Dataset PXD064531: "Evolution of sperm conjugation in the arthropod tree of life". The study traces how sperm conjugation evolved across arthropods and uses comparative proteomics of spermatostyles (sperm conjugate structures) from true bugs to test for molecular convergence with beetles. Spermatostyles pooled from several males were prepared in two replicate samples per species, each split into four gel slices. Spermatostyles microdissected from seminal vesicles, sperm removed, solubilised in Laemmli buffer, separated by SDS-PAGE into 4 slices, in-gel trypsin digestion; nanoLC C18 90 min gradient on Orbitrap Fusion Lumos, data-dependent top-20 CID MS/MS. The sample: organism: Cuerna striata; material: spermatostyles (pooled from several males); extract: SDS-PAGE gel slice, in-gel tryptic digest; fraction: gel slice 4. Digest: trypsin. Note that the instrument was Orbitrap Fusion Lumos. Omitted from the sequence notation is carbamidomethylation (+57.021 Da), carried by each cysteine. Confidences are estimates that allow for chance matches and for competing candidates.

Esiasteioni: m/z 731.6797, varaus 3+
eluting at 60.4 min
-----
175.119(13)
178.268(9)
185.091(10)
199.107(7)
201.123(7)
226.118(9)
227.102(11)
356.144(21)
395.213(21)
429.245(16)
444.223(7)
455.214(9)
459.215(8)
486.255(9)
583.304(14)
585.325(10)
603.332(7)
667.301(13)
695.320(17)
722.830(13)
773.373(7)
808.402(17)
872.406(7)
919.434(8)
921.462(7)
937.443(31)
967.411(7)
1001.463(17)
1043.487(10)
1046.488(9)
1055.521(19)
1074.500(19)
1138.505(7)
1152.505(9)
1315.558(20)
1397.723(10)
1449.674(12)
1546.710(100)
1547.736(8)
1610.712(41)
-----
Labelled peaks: 175.119 (y1 +R), 459.215 (y3 +HM(+15.99)), 872.406 (y7), 1001.463 (y8 +E), 1138.505 (y9 +H), 1610.712 (y13), 583.304 (b5), 1055.521 (b9), 395.213 (y3-64), 695.320 (y6-64), 808.402 (y7-64), 937.443 (y8-64), 1074.500 (y9-64), 1449.674 (y12-64), 356.144 (PEE internal), 455.214 (PEEV internal)
Proposed sequence: KPEEVPPMFHEINADHM(+15.99)R [0.90]
Monoisotopic mass: 2192.0143 Da; Error: +1.4 ppm; Backbone bonds with an ion: 6 of 17; Observed mass: 2192.017 Da; Residues the ladder does not order: K1-V5, P6-F9, I12-D15, H16-M17